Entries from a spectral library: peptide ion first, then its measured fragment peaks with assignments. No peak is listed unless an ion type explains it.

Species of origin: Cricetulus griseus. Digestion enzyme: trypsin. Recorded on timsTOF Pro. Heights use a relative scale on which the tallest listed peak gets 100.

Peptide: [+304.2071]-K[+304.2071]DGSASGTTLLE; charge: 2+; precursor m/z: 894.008
148.0620 <1> = y1
852.5430 <3> = b2
1067.6360 <2> = b5
1154.6620 <2> = b6
1211.6880 <2> = b7
1284.7419 <1> = a8
1312.7300 <6> = b8
1385.7860 <2> = a9
1395.7720 <6> = b9-H2O
1413.7720 <18> = b9
1508.8540 <8> = b10-H2O
1526.8690 <29> = b10
1611.9580 <2> = a11
1639.9500 <23> = b11
1787.0031 <100> = prec
ID confidence: 0.99

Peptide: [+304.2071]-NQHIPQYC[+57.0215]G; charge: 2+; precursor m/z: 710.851
110.0720 <74> = H immonium
136.0750 <28> = Y immonium
198.1250 <10> = internal-PQ-CO
226.1180 <14> = internal-PQ
236.0730 <2> = y2
324.1010 <2> = internal-YC[+57.0215]
379.2090 <3> = internal-QHI
389.1810 <10> = internal-PQY
399.1320 <6> = y3
419.2560 <5> = b1
509.1800 <5> = y4-H2O
519.3200 <7> = a2
527.1890 <2> = y4
547.3140 <48> = b2
549.2100 <7> = internal-PQYC[+57.0215]
593.3160 <2> = b7++
607.2160 <8> = y5-NH3
624.2450 <29> = y5
656.3820 <40> = a3
667.3470 <3> = b3-NH3
684.3740 <100> = b3
769.4640 <23> = a4
797.4570 <39> = b4
894.5180 <6> = b5
1022.5640 <12> = b6
ID confidence: 0.99

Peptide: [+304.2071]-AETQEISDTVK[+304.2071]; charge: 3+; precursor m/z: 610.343
305.2170 <8> = tag ion
348.2580 <8> = a1
376.2560 <24> = b1
451.3200 <63> = y1
477.2970 <8> = a2
505.2950 <51> = b2
550.3900 <29> = y2
578.3470 <5> = a3
588.3320 <32> = b3-H2O
606.3410 <47> = b3
651.4360 <15> = y3
706.4050 <13> = a4
716.3920 <8> = b4-H2O
734.4010 <54> = b4
766.4580 <11> = y4
835.4510 <20> = a5
845.4300 <4> = b5-H2O
846.4130 <5> = b5-NH3
853.4980 <28> = y5
863.4400 <100> = b5
966.5790 <5> = y6
ID confidence: 0.99